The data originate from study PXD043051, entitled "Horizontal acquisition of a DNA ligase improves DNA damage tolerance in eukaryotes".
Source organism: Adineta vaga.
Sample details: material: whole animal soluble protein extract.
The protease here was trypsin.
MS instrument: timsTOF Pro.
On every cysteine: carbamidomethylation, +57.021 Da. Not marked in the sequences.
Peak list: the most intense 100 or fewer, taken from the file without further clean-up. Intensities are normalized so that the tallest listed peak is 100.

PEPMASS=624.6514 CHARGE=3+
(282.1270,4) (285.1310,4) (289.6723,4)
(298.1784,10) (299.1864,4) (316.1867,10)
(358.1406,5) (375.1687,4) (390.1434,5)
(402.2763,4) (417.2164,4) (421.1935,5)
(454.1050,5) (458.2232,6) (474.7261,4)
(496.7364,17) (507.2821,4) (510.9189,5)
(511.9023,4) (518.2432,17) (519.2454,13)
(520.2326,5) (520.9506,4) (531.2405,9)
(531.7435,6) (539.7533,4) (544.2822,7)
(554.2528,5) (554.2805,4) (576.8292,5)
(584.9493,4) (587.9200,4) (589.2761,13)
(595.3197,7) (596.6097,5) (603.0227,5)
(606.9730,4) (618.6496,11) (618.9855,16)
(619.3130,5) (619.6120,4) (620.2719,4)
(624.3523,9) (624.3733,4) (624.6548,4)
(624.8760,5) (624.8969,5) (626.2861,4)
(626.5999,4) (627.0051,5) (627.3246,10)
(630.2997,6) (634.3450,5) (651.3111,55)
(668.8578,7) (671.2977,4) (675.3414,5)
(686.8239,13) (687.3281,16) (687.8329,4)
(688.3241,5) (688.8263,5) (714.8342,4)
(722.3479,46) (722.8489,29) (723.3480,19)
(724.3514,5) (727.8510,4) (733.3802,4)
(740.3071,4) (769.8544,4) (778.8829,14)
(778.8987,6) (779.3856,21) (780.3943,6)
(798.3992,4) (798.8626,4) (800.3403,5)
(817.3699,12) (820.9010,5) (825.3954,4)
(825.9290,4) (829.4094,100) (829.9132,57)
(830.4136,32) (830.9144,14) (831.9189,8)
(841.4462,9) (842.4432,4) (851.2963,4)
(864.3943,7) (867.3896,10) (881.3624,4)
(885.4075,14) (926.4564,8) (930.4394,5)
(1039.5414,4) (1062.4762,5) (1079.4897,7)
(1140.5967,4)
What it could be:
* TLTLANGDRIPMAPNCK (confidence 99%)
Chemical formula: C78H134N24O25S2; Monoisotopic mass: 1870.9393 Da; Bond coverage: 10 of 16; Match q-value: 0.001; Observed mass: 1870.932 Da; Order not shown by the fragments: T1-L2, N6-R9, N15-K17
What each peak is: [(421.1935, "y3"), (518.2432, "y4"), (589.2761, "y5"), (817.3699, "y7"), (930.4394, "y8"), (686.8239, "y12++"), (722.3479, "y13++"), (778.8829, "y14++"), (829.4094, "y15++"), (316.1867, "b3"), (576.8292, "b11++"), (800.3403, "y7-NH3"), (820.9010, "y15-NH3++"), (298.1784, "b3-H2O"), (668.8578, "b13-H2O++"), (618.6496, "prec-H2O+++"), (618.9855, "prec-NH3+++"), (624.6548, "prec+++"), (687.3281, "y12++ 13C"), (687.8329, "y12++ 13C2"), (722.8489, "y13++ 13C"), (723.3480, "y13++ 13C2"), (779.3856, "y14++ 13C"), (829.9132, "y15++ 13C"), (830.4136, "y15++ 13C2"), (830.9144, "y15++ 13C3")]